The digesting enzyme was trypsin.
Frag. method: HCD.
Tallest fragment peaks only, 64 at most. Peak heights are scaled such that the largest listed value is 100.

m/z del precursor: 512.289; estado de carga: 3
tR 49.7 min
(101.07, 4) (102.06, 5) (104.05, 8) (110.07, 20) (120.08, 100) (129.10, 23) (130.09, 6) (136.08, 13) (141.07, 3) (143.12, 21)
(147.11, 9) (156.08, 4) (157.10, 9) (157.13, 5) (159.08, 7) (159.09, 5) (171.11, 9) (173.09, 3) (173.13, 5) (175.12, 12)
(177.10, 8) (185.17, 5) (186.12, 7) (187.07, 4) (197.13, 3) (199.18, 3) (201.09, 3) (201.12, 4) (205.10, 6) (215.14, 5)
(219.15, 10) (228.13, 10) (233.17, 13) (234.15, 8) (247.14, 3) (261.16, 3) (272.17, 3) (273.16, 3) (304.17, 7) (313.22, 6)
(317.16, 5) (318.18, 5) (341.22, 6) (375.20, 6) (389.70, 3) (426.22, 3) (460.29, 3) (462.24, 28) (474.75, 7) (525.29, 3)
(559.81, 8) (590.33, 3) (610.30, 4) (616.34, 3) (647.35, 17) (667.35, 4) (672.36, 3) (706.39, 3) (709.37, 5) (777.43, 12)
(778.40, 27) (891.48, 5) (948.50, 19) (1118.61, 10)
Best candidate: VGFIGLGIMGKPMSK
Match probability: 0.99
Mods: none
Calculated mass: 1533.8411 Da
Share of listed intensity explained: 69%
Bonds covered: 11 of 14
Measured neutral mass: 1533.845 Da
Explained peaks:
(101.07, 4) [n/a] (102.06, 5) [n/a] (104.05, 8) [imm(M)] (110.07, 20) [n/a] (120.08, 100) [imm(F)] (129.10, 23) [a2] (130.09, 6) [y1-17] (136.08, 13) [n/a] (141.07, 3) [n/a] (143.12, 21) [int IG-28]
(147.11, 9) [y1] (156.08, 4) [n/a] (157.10, 9) [b2] (157.13, 5) [n/a] (159.08, 7) [n/a] (159.09, 5) [n/a] (171.11, 9) [int IG] (173.09, 3) [n/a] (173.13, 5) [n/a] (175.12, 12) [n/a]
(177.10, 8) [int GF-28] (185.17, 5) [n/a] (186.12, 7) [int GK] (187.07, 4) [n/a] (197.13, 3) [n/a] (199.18, 3) [n/a] (201.09, 3) [n/a] (201.12, 4) [n/a] (205.10, 6) [int GF] (215.14, 5) [n/a]
(219.15, 10) [n/a] (228.13, 10) [int GLG] (233.17, 13) [int FI-28] (234.15, 8) [y2] (247.14, 3) [n/a] (261.16, 3) [int FI] (272.17, 3) [n/a] (273.16, 3) [n/a] (304.17, 7) [b3] (313.22, 6) [n/a]
(317.16, 5) [int MGK] (318.18, 5) [int GFI] (341.22, 6) [int IGLG] (375.20, 6) [int GFIG] (389.70, 3) [y7^2+] (426.22, 3) [n/a] (460.29, 3) [n/a] (462.24, 28) [y4] (474.75, 7) [y9^2+] (525.29, 3) [n/a]
(559.81, 8) [y11^2+] (590.33, 3) [y5] (610.30, 4) [n/a] (616.34, 3) [y12^2+] (647.35, 17) [y6] (667.35, 4) [n/a] (672.36, 3) [n/a] (706.39, 3) [n/a] (709.37, 5) [n/a] (777.43, 12) [n/a]
(778.40, 27) [y7] (891.48, 5) [y8] (948.50, 19) [y9] (1118.61, 10) [y11]